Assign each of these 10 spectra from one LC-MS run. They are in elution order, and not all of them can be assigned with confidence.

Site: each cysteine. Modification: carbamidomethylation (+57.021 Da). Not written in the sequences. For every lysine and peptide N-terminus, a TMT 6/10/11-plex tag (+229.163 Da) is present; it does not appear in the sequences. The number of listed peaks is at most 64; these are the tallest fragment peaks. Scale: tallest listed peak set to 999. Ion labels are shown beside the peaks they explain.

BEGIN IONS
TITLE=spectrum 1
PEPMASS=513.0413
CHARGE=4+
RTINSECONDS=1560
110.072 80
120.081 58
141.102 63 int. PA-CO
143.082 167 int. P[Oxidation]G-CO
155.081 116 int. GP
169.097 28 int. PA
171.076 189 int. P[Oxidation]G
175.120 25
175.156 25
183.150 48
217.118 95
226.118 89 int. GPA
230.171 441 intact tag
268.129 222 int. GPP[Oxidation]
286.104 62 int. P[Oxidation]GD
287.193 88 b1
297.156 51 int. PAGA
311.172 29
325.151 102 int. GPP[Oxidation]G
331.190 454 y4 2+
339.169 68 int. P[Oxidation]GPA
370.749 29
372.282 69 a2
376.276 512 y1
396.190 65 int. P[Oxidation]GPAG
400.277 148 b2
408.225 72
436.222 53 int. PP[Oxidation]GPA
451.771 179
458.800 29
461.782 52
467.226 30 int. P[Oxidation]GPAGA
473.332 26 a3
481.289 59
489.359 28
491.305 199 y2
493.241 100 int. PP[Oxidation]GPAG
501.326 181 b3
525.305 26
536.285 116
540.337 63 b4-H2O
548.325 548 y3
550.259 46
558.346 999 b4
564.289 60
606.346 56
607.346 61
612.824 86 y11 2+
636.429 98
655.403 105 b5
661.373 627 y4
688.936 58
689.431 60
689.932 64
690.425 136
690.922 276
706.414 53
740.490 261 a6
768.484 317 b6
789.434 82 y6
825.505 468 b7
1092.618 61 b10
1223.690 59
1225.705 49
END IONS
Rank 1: GLTGPIGPP[Oxidation]GPAGAP[Oxidation]GDK 70%

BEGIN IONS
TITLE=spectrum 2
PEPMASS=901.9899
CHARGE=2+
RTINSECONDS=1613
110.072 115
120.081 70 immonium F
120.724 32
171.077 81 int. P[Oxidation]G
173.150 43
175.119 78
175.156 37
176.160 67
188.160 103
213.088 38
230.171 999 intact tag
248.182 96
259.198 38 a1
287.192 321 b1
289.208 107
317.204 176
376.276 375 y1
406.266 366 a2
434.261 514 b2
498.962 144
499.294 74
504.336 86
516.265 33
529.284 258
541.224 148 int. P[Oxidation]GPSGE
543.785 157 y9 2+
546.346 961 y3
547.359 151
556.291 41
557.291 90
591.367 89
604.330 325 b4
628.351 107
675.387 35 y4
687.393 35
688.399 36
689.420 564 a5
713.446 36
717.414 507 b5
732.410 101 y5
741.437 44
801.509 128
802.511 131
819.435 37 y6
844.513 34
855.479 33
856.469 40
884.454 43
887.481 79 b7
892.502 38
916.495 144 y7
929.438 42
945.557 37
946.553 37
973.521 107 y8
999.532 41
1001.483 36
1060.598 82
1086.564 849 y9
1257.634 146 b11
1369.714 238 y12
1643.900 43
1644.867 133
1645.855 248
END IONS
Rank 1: GFP[Oxidation]GLP[Oxidation]GPSGEP[Oxidation]GK 75%

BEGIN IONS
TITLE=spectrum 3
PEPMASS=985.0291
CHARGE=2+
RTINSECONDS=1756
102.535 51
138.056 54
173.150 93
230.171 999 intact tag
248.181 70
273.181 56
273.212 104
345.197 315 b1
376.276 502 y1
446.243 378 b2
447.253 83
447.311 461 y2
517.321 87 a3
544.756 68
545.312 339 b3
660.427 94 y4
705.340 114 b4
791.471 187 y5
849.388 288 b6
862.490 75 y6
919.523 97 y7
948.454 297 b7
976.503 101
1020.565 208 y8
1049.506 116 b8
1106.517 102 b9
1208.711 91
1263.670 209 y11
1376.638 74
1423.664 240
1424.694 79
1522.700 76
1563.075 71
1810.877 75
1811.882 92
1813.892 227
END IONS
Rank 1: DTVCSGVTGAMNVAK isolated at M+1 90%
Mods: only the fixed ones
Cleavages seen: 12 of 14
Species: Homo sapiens
Order not shown by the fragments: S5-G6, N12-V13

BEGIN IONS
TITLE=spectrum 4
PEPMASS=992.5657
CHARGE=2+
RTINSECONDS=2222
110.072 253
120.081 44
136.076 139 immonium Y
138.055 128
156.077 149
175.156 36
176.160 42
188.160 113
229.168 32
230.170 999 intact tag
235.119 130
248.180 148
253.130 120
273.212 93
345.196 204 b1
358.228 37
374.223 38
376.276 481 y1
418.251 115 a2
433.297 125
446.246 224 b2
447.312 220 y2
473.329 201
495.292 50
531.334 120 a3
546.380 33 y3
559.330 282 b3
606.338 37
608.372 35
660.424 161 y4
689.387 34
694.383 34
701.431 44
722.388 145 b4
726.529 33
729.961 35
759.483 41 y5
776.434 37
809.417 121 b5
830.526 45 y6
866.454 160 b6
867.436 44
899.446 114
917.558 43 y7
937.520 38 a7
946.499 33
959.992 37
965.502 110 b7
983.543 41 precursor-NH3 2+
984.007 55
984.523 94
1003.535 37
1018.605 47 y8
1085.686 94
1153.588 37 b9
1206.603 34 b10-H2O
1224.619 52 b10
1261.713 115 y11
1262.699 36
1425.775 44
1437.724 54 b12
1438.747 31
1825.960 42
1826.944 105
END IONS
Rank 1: DTIYSGVTSAVNVAK isolated at M+1 99%
Mods: only the fixed ones
Cleavages seen: 14 of 14
Species: Homo sapiens
Order not shown by the fragments: none

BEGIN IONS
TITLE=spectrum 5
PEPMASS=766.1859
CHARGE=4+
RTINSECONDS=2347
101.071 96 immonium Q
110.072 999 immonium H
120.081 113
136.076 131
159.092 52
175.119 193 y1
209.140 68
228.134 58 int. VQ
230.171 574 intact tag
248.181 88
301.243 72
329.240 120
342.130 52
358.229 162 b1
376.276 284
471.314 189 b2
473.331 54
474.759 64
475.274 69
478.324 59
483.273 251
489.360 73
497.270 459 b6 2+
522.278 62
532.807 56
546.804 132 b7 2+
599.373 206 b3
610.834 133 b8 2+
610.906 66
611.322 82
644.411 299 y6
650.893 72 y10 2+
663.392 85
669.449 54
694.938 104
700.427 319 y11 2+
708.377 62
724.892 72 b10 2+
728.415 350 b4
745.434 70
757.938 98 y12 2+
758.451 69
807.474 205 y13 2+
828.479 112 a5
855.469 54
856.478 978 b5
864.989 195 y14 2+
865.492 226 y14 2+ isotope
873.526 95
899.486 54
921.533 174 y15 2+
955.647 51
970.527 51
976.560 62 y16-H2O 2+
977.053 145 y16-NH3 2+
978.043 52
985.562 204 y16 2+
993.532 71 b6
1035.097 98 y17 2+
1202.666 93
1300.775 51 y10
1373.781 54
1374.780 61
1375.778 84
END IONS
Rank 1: QIQEQHVQIDVDVSKPDLTAALR 99%
Mods: only the fixed ones
Cleavages seen: 15 of 22
Species: Homo sapiens
Order not shown by the fragments: S14-D17, L18-L22

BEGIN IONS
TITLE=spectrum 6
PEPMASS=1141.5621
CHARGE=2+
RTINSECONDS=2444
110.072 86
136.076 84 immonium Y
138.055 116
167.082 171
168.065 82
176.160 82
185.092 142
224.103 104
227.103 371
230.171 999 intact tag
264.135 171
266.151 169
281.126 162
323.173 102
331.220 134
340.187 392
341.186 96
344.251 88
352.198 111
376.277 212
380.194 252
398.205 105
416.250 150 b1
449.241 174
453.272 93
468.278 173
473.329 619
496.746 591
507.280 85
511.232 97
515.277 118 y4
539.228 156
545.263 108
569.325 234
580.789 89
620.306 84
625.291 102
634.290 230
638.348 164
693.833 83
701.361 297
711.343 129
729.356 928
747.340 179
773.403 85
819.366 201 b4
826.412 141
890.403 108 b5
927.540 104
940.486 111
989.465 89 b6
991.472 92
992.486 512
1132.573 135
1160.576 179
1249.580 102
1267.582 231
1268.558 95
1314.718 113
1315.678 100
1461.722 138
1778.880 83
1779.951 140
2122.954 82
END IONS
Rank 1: WQCDAVLYGEQGQPWGR isolated at M+3 50%; else WQCDAVLYGEQ[Deamidated]GQPWGR isolated at M+2 5%
The extra dalton could be deamidation or an isotope peak.

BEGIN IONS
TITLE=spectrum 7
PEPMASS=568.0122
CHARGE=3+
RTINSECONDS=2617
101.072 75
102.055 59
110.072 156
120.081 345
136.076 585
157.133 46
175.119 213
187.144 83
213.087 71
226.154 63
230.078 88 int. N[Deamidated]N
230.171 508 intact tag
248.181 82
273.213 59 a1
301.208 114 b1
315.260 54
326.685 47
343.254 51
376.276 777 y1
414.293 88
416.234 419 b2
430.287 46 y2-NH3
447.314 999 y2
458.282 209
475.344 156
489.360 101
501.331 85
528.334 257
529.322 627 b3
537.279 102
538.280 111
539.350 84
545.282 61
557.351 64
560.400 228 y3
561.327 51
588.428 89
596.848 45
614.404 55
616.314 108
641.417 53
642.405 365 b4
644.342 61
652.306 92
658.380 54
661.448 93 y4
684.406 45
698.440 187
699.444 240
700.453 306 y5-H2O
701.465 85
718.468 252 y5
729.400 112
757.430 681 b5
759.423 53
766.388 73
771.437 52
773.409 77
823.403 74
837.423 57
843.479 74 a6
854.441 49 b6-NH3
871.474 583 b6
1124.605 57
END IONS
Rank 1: ADLIN[Deamidated]NLGTIAK 98%
Mods: deamidation on N5
Cleavages seen: 11 of 11
Order not shown by the fragments: none

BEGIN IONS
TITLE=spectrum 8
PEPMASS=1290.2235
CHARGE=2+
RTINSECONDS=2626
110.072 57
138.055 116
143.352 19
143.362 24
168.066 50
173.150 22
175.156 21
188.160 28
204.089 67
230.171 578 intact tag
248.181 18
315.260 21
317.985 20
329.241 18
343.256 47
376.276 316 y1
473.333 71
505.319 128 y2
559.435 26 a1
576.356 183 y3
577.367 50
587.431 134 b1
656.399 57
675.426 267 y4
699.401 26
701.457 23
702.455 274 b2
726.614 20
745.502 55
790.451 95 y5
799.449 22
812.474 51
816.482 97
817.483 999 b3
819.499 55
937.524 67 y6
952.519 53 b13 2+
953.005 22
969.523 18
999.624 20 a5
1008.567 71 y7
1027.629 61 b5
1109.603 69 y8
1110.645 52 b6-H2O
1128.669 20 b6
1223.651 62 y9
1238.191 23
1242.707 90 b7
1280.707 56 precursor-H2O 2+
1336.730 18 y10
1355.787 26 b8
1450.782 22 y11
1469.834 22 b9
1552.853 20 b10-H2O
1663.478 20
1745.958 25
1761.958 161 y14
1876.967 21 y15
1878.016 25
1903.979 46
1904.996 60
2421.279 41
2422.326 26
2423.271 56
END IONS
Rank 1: KDDPLTNLNTAFDVAEK isolated at M+1 99%
Mods: only the fixed ones
Cleavages seen: 15 of 16
Species: Homo sapiens
Order not shown by the fragments: P4-L5

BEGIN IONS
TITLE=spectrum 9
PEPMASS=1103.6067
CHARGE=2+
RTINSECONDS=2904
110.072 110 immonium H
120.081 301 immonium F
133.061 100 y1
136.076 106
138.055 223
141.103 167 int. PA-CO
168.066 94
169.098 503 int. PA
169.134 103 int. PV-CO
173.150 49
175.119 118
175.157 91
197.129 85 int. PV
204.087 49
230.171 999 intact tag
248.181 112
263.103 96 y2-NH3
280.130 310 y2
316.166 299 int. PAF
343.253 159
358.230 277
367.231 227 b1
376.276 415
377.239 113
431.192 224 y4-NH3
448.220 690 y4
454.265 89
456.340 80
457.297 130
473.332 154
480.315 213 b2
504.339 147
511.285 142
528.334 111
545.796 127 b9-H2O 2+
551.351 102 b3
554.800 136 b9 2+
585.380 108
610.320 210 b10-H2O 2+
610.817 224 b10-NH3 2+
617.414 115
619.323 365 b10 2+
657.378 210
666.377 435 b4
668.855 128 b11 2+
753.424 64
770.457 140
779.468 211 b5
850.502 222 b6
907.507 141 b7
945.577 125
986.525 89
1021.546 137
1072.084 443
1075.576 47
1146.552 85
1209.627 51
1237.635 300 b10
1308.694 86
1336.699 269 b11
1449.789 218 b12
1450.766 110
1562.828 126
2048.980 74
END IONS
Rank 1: HIADLAGNSEVILPVPAFN 99%
Mods: only the fixed ones
Cleavages seen: 14 of 18
Species: Homo sapiens
Order not shown by the fragments: N8-S9, L13-V15, P16-A17

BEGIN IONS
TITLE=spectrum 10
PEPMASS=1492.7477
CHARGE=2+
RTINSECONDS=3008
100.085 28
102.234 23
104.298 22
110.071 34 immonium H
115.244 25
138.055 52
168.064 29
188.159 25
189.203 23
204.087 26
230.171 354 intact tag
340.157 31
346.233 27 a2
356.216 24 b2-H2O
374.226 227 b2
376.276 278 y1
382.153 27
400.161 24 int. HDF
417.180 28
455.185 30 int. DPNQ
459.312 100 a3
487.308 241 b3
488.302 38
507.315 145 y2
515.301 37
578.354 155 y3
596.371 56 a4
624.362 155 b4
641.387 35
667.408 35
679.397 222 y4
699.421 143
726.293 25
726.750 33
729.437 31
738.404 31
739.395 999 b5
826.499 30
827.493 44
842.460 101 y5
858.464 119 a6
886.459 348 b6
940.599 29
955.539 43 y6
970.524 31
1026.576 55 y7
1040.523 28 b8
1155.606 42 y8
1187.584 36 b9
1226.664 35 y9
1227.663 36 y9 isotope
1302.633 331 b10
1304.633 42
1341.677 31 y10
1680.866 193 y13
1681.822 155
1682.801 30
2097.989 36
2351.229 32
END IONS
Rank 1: GSIHDFPGFDPNQDAEALYTAMK isolated at M+2 65%; else GSIHDFPGFDPN[Deamidated]QDAEALYTAMK isolated at M+1 20%; else GSIHDFPGFDPNQ[Deamidated]DAEALYTAMK isolated at M+1 15%
The extra dalton could be deamidation or an isotope peak.
Species: Homo sapiens

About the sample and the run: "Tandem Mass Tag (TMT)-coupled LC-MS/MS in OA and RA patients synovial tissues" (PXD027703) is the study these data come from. Sample organism: Homo sapiens. Quantitative proteomics comparing synovial tissue from rheumatoid arthritis and osteoarthritis patients undergoing joint replacement. Patient samples were pooled into three groups per disease, TMT-labelled, combined into one multiplex and fractionated by high pH reversed phase; each run is one fraction of the mixed sample. Sample conditions: run type: fraction series; material: synovial tissue; mixed groups: rheumatoid arthritis pools and osteoarthritis pools; extract: high pH reversed-phase peptide fraction. The sample was digested using trypsin. Setup: Q Exactive, HCD.